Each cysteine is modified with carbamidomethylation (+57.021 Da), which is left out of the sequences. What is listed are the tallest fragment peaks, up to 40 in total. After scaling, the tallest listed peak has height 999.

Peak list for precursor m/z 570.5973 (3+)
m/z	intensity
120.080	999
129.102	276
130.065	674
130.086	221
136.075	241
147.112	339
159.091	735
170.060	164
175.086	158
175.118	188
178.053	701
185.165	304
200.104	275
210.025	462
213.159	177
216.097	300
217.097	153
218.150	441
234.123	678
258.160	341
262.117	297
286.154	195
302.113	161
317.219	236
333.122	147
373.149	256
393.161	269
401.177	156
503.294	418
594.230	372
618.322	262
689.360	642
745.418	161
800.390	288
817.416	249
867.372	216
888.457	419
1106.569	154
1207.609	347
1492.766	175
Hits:
- NFMNSPMAQADWVAK (almost certain)
Formula: C75H112N20O22S2
Monoisotopic mass: 1708.7701 Da
Matched intensity: 64%
Cleavages seen: 11 of 14
Neutral mass: 1708.770 Da
Stretches of unproven order: N1-F2, N4-S5, P6-M7
Fragment matches: 120.080 -> imm(F) | 159.091 -> imm(W) | 234.123 -> a2+ | 689.360 -> y6+ | 218.150 -> y2+ | 888.457 -> y8+ | 503.294 -> y4+ | 594.230 -> b5+ | 258.160 -> internal WV-CO | 147.112 -> y1+ | 262.117 -> b2+ | 800.390 -> y7-NH3+ | 129.102 -> y1-H2O+ | 200.104 -> internal AQ | 393.161 -> b3+ | 618.322 -> y5+ | 373.149 -> internal ADW | 817.416 -> y7+ | 317.219 -> y3+ | 130.086 -> y1-NH3+ | 286.154 -> internal WV | 302.113 -> internal DW | 333.122 -> internal MNS

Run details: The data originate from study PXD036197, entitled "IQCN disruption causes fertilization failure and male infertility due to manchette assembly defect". Organism: Mus musculus. Recorded for this sample: strain: C57BL/6J; material: testis; time: 8 weeks of age; extract: calmodulin immunoprecipitation eluate. The peptides result from digestion with trypsin. Data acquired on Q Exactive HF. Peaks come from MaxQuant's processed lists, in which most multiply charged fragments are given as 1+.